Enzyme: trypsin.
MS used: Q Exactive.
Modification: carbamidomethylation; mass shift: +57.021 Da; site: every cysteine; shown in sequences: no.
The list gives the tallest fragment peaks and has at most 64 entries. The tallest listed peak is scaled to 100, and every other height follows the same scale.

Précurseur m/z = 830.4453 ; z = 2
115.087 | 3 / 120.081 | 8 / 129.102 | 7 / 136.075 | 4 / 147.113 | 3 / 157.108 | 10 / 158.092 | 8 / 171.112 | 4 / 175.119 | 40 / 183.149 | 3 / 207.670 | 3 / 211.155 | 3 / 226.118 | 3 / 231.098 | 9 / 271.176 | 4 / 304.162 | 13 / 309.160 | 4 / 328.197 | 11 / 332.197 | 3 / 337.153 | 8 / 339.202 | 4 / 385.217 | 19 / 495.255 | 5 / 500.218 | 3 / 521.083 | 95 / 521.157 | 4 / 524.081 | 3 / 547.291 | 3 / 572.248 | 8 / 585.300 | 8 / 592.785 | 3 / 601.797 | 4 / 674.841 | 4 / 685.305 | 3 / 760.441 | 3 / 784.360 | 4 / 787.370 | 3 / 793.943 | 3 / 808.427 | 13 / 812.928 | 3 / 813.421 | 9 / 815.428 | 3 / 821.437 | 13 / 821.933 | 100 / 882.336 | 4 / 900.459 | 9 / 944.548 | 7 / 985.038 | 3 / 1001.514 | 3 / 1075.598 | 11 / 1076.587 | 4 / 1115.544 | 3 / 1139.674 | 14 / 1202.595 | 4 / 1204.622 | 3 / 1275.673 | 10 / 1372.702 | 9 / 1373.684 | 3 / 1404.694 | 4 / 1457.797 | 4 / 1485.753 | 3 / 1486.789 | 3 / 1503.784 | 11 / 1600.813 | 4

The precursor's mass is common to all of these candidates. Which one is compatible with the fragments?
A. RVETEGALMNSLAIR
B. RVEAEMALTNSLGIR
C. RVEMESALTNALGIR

Answer: B, RVEAEMALTNSLGIR. Per candidate, the matched b and y ions number 7 for A, 18 for B and 9 for C.

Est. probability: 0.99
Annotation:
* 157.108 = y1-H2O+
* 158.092 = y1-NH3+
* 171.112 = int. LG
* 175.119 = y1+
* 271.176 = y2-NH3+
* 328.197 = y3-NH3+
* 385.217 = b3+
* 585.300 = b5+
* 592.785 = b11-H2O++
* 601.797 = b11++
* 760.441 = y7+
* 787.370 = b7+
* 821.437 = precursor-H2O++
* 821.933 = precursor-NH3++
* 900.459 = b8+
* 944.548 = y9+
* 1001.514 = b9+
* 1075.598 = y10+
* 1115.544 = b10+
* 1202.595 = b11+
* 1204.622 = y11+
* 1275.673 = y12+
* 1372.702 = b13+
* 1404.694 = y13+
* 1485.753 = b14+
* 1503.784 = y14+